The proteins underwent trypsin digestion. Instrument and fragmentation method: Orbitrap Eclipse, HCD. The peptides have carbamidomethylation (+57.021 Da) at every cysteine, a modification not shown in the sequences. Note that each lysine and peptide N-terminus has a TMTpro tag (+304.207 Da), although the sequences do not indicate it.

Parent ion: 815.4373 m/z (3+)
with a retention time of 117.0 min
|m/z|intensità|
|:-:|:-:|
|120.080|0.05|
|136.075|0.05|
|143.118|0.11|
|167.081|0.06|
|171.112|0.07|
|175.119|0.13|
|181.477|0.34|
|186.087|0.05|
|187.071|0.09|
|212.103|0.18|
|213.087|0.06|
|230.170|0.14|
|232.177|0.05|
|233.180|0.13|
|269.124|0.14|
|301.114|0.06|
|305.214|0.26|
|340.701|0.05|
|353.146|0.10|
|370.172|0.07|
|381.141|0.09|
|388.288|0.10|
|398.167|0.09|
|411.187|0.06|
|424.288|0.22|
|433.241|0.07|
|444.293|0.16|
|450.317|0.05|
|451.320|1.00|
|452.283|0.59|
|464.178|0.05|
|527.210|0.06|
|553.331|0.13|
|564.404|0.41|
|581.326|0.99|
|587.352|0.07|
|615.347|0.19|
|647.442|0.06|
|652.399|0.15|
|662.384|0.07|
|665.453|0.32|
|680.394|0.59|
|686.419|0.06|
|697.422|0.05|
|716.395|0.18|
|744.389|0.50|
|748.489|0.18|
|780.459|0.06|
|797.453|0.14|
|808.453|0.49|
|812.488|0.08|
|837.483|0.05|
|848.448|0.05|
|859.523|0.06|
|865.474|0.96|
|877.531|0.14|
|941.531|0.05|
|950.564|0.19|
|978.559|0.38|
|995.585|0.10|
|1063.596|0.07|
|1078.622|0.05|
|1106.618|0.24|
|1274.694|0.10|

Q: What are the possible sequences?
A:
* FEVQGLQPNGEEM[Oxidation]TLK, 99%

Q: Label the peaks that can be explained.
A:
451.320 → y(1)
581.326 → b(2)
865.474 → b(5)
452.283 → b(1)
680.394 → b(3)
808.453 → b(4)
564.404 → y(2)
978.559 → b(6)
665.453 → y(3)
305.214 → tag ion
1106.618 → b(7)
424.288 → a(1)
950.564 → a(6)
212.103 → int PN
748.489 → y(4)-CH4SO
652.399 → a(3)
269.124 → int PNG
877.531 → y(5)-CH4SO
553.331 → a(2)
143.118 → int GL-CO
1274.694 → y(9)-CH4SO
398.167 → int PNGE
187.071 → int GE
812.488 → y(4)
171.112 → int GL
662.384 → b(3)-H2O
1063.596 → y(7)-CH4SO
301.114 → int NGE
780.459 → a(4)
647.442 → y(3)-H2O
527.210 → int PNGEE
186.087 → int QG
941.531 → y(5)
837.483 → a(5)
848.448 → b(5)-NH3
1078.622 → a(7)
120.080 → immonium F

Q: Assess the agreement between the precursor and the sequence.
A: m/z (calc) = 815.4377; error = -0.5 ppm.

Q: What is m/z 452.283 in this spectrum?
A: The peak at m/z 452.283 belongs to b(1), i.e. the first residue (F), charge 1+.

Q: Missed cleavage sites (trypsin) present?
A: Missed cleavages: none.

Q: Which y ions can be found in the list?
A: y1, y2, y3, y4 and y5.